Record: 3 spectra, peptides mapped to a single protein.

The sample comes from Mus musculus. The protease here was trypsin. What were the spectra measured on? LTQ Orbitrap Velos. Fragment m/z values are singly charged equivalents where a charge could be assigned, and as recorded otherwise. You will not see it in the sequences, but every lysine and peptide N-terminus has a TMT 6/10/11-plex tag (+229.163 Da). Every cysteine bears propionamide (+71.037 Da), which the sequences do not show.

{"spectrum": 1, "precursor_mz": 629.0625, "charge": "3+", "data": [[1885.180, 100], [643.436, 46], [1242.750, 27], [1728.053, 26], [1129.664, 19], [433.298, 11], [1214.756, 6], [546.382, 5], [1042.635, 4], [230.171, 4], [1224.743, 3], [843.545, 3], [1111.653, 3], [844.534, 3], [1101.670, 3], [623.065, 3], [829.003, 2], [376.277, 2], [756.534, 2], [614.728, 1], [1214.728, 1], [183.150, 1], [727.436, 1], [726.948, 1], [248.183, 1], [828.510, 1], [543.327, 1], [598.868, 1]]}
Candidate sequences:
#1 EKAGPTSLPLGK 99%
Peaks accounted for: intact tag = 230.171 | y1 = 376.277 | y2 = 433.298 | y3 = 546.382 | p-H2O+++ = 623.065 | y4 = 643.436 | b10++ = 726.948 | y6 = 843.545 | b4 = 844.534 | b6 = 1042.635 | a7 = 1101.670 | b7-H2O = 1111.653 | b7 = 1129.664 | a8 = 1214.756 | b8-H2O = 1224.743 | b8 = 1242.750 | p = 1885.180

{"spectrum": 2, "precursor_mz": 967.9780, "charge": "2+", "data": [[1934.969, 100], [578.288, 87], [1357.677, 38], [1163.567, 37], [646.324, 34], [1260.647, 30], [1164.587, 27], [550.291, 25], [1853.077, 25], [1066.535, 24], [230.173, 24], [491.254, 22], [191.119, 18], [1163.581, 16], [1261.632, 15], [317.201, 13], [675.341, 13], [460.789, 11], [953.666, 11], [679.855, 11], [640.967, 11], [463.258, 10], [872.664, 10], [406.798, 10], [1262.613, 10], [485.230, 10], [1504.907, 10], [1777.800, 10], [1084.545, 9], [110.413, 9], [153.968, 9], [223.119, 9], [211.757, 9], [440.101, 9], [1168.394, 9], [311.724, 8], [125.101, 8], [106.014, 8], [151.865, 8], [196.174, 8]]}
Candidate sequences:
#1 SCSPPPPPPEPTSEGR 99%
Peaks accounted for: intact tag = 230.173 | b1 = 317.201 | a2 = 463.258 | y9++ = 485.230 | b2 = 491.254 | a3 = 550.291 | b3 = 578.288 | y6 = 646.324 | b4 = 675.341 | y10 = 1066.535 | y11 = 1163.567 | y12 = 1260.647 | y13 = 1357.677 | p = 1934.969

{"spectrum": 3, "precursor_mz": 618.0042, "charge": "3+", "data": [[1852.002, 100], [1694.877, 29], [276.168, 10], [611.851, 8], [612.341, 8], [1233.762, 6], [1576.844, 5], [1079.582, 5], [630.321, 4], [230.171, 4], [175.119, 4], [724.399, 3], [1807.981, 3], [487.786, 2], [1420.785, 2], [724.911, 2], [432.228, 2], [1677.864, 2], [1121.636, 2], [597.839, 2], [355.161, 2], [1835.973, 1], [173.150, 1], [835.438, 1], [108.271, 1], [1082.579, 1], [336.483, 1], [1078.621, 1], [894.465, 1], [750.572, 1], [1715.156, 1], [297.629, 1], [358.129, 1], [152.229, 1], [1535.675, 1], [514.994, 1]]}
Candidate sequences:
#1 SDKANFTPQETR 99%
Peaks accounted for: y1 = 175.119 | intact tag = 230.171 | y2 = 276.168 | PQE internal = 355.161 | b2 = 432.228 | b5++ = 487.786 | b7++ = 611.851 | y5 = 630.321 | b9++ = 724.399 | b6 = 1121.636 | y10 = 1420.785 | b10 = 1576.844 | b11 = 1677.864 | p = 1852.002

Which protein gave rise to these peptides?
Breast carcinoma-amplified sequence 1 homolog (Bcas1, Q80YN3).

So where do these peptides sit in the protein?
SDKANFTPQETR (369-380), SCSPPPPPPEPTSEGR (388-403), EKAGPTSLPLGK (408-419).

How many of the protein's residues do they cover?
Sequence coverage is 6% (40 of 633 residues).